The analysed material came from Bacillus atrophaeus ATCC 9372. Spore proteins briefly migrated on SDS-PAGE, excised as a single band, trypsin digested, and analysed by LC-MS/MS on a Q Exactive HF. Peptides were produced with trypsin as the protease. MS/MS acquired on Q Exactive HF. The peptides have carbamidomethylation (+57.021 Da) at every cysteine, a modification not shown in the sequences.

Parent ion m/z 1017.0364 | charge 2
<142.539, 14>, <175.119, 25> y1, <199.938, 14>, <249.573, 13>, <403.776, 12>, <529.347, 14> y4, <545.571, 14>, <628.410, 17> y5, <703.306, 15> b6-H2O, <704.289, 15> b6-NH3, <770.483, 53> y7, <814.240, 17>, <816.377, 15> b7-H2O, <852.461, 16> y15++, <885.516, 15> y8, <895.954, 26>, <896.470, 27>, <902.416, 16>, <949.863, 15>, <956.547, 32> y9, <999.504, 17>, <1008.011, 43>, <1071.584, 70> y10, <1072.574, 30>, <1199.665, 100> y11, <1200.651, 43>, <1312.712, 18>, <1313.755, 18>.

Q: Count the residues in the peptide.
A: A total of 18 residues.

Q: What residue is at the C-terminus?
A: R, arginine.

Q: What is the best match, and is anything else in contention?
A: ELSYNNIKDADAAVQIIR, very strong

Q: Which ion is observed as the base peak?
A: The ion y11 gives the peak at m/z 1199.665; it corresponds to the last 11 residues (KDADAAVQIIR), charge 1+.